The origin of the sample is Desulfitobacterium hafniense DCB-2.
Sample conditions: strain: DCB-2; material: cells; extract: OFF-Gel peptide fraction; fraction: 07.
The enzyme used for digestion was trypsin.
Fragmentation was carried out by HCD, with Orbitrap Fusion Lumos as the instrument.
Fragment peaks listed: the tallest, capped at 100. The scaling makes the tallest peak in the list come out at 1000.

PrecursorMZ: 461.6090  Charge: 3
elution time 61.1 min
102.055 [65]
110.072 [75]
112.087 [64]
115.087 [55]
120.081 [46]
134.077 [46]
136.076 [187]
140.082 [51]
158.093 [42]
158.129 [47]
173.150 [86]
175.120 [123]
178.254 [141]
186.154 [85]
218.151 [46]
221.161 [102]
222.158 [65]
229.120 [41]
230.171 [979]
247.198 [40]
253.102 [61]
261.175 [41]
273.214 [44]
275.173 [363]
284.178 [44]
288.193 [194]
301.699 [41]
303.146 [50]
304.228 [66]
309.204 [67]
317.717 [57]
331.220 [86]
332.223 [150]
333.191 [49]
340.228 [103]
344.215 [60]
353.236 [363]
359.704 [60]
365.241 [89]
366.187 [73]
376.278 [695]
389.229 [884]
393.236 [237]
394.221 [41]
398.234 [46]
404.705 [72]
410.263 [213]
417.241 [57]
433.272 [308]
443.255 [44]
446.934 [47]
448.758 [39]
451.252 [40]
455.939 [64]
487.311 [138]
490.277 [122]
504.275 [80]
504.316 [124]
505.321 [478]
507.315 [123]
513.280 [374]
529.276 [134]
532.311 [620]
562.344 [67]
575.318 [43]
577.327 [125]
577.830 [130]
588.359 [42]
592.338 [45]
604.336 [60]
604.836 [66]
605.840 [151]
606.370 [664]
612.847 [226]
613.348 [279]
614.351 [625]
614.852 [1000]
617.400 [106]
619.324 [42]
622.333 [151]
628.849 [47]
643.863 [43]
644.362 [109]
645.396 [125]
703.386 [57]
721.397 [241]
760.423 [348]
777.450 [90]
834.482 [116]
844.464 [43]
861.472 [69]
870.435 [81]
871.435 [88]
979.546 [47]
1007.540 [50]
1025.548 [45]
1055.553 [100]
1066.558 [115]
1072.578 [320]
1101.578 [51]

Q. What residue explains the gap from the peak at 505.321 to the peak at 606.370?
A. That is a gap of 101.049, so it matches threonine (T) (residue mass 101.048).

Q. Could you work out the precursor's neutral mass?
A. A neutral mass of 1381.805 Da follows from (m/z − 1.00728) × 3.

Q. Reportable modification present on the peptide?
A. The answer is yes: a TMT 6/10/11-plex tag on the N-terminus and a TMT 6/10/11-plex tag on K7.

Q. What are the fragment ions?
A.
376.28 y1 +K[TMT6plex]
505.32 y2 +E
606.37 y3 +T
721.40 y4 +D
834.48 y5 +I
393.24 b1 +[TMT6plex]-Y
275.17 b2++ +R
777.45 b4 +ID
389.23 b4++
1007.54 b6 +TE
504.28 b6++
487.31 y2-H2O
588.36 y3-H2O
703.39 y4-H2O
532.31 b2-NH3
645.40 b3-NH3
760.42 b4-NH3
861.47 b5-NH3
365.24 a1
979.55 a6
102.06 immonium E
112.09 immonium R-NH3
136.08 immonium Y
230.17 intact tag

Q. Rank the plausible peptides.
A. {"[TMT6plex]-YRIDTEK[TMT6plex]": "firm, 99%"}

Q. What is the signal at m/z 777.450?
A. The peak at m/z 777.450 belongs to b4, i.e. the first 4 residues (YRID), charge 1+.